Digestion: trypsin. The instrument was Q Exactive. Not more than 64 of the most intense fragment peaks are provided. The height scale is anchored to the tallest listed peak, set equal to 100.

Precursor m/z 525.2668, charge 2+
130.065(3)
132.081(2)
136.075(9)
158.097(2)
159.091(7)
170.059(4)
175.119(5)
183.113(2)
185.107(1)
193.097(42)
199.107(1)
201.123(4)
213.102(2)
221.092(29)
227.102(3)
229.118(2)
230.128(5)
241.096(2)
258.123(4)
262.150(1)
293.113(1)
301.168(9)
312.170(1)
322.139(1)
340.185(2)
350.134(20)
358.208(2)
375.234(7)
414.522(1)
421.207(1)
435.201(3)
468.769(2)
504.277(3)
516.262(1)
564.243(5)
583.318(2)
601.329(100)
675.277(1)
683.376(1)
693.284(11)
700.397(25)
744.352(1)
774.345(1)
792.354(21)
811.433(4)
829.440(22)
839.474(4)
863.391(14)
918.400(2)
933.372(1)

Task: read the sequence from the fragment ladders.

In neutral form, the 2+ precursor at m/z 525.2668 has a mass of 1048.519 Da.

The y series is read from the C-terminus and starts from water plus a proton (19.018):
y1 175.119: +156.101 = R
y2 262.150: +87.031 = S
y3 375.234: +113.084 = L/I
y4 504.277: +129.043 = E
y5 601.329: +97.052 = P
y6 700.397: +99.068 = V
y7 829.440: +129.043 = E
What remains between the final y ion and the whole peptide (MH+)? 220.09 = a gap that could be G + Y

b ladder (N-terminus first), start = proton (1.007):
b2 221.092: +220.085 = a gap that could be G + Y
b3 350.134: +129.042 = E

These singly charged ions give only part of the sequence: [220.085]EVPELSR. Read L as L or I.

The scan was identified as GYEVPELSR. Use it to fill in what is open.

The gap of 220.085 is GY, calculated 220.085.
Its calculated mass is 1048.519 Da, and the precursor gives 1048.519.

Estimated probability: 0.99
Peaks accounted for:
| m/z | ion |
|---|---|
| 136.075 | imm Y |
| 175.119 | y1 |
| 183.113 | int LS-18 |
| 193.097 | a2 |
| 199.107 | int PE-28 |
| 201.123 | int LS |
| 221.092 | b2 |
| 227.102 | int PE |
| 229.118 | int EV |
| 262.150 | y2 |
| 293.113 | int YE |
| 301.168 | y5^2+ |
| 322.139 | a3 |
| 340.185 | int PEL |
| 350.134 | b3 |
| 358.208 | y3-17 |
| 375.234 | y3 |
| 504.277 | y4 |
| 516.262 | prec-18^2+ |
| 583.318 | y5-18 |
| 601.329 | y5 |
| 683.376 | y6-17 |
| 700.397 | y6 |
| 811.433 | y7-18 |
| 829.440 | y7 |
Likely co-fragmented peptide: WAVEEMER/2 at m/z 525.24, with b2 258.123, y3 435.201, y4 564.243, y5 693.284, y6 792.354, y7 863.391